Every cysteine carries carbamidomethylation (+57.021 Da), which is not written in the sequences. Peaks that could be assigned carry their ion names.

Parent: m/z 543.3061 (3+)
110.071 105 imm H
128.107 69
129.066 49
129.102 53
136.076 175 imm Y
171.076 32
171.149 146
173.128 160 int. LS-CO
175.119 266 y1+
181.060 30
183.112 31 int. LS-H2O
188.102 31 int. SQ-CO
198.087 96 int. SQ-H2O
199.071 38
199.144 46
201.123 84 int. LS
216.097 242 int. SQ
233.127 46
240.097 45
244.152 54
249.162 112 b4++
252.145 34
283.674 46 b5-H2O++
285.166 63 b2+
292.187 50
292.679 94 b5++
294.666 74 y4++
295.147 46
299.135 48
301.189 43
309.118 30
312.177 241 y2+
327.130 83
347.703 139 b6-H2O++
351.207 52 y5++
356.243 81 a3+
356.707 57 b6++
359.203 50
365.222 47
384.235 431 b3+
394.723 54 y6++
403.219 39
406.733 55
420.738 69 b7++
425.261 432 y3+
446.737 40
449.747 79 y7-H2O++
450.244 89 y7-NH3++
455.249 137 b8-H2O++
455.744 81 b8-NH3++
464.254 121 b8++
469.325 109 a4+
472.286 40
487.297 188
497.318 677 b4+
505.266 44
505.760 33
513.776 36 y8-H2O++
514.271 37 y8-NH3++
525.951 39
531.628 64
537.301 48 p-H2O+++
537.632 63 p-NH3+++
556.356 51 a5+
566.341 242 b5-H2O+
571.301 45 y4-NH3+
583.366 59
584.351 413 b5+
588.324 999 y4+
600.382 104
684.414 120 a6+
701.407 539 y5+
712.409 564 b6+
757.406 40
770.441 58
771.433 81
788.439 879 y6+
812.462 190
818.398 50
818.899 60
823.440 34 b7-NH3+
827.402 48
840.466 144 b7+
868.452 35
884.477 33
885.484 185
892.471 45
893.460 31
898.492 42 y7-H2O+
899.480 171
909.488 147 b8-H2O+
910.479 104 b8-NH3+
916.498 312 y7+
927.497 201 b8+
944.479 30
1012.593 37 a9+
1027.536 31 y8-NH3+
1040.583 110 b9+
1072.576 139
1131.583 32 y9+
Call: RQVLSQQSLYLHR (99%)
Theoretical neutral mass: 1626.8954 Da; Error: +0.6 ppm; Share of listed intensity explained: 77%; Bond coverage: 11 of 12

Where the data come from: Organism: Homo sapiens. For these spectra the fragmentation method was HCD.